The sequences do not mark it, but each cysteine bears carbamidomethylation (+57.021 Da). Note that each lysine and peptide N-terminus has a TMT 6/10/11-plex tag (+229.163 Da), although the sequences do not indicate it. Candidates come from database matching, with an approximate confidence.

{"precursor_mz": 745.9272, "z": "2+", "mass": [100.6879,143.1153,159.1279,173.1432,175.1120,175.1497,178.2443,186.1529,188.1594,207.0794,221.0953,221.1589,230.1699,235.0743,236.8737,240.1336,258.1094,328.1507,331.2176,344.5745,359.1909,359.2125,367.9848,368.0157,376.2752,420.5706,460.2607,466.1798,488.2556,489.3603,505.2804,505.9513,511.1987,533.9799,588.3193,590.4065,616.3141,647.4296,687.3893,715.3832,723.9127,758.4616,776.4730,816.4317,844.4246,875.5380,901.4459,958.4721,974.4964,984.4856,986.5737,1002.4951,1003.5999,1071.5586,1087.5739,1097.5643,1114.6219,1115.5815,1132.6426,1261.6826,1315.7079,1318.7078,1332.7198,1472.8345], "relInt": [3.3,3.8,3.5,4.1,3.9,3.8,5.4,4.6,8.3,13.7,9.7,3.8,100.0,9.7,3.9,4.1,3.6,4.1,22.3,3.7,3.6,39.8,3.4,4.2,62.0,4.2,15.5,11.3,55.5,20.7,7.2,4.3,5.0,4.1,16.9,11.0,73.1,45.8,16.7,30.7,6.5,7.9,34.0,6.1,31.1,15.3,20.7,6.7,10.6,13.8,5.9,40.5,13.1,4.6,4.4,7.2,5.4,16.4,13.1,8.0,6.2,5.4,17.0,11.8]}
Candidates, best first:
* EEQVEGTIK (confidence 99%)
Modifications: only the fixed ones; Molecular formula: C59[13C]8H113N13[15N]2O22; Matched intensity: 78%; Protein match: Dystonin (DST, Q03001); Taxon: Homo sapiens
Labelled peaks: 230.1699 tag ion, 258.1094 int EQ, 331.2176 a1, 359.2125 b1, 376.2752 y1, 460.2607 a2, 488.2556 b2, 489.3603 y2, 588.3193 a3, 590.4065 y3, 616.3141 b3, 647.4296 y4, 687.3893 a4, 715.3832 b4, 758.4616 y5-H2O, 776.4730 y5, 816.4317 a5, 844.4246 b5, 875.5380 y6, 901.4459 b6, 974.4964 a7, 984.4856 b7-H2O, 986.5737 y7-NH3, 1002.4951 b7, 1003.5999 y7, 1097.5643 b8-H2O, 1114.6219 y8-H2O, 1115.5815 b8, 1132.6426 y8

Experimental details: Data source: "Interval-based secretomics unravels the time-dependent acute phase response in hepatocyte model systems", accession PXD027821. Sample organism: Homo sapiens. Experimental condition: material: secretome (cell culture supernatant). The digesting enzyme was trypsin. Instrument for these spectra: Q Exactive.